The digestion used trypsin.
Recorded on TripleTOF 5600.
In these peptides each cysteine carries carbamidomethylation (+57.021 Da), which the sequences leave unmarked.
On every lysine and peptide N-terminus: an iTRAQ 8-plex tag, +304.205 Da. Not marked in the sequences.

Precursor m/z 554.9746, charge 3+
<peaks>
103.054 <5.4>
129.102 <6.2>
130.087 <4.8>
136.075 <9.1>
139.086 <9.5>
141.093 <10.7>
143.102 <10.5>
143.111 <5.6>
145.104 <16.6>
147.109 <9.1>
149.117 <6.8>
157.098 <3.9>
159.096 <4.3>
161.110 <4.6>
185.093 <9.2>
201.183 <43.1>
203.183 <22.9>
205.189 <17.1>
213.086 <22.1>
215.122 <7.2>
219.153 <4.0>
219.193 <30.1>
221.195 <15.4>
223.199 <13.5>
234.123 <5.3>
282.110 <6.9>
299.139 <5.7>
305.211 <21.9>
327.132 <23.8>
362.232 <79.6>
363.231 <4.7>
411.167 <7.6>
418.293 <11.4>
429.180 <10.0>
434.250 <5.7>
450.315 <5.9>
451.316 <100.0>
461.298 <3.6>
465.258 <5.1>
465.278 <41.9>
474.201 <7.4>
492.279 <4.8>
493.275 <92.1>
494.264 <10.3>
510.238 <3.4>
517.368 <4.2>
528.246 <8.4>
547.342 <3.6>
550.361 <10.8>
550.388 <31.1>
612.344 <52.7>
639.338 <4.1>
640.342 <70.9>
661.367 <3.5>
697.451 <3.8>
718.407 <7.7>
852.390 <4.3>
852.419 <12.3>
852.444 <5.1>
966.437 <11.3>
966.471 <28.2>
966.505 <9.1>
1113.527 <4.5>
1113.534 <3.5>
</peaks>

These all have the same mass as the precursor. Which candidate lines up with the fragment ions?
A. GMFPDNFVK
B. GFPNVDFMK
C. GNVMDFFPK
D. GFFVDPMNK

A
Matched ions (b and y): 9 for A, 2 for B, 2 for C and 2 for D.

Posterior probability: 99%
What each peak is:
451.316: y1
550.388: y2
697.451: y3
362.232: b1
493.275: b2
640.342: b3
852.419: b5
966.471: b6
1113.534: b7
465.278: a2
612.344: a3
185.093: int(PD-CO)
213.086: int(PD)
327.132: int(PDN)
474.201: int(FPDN)
305.211: whole tag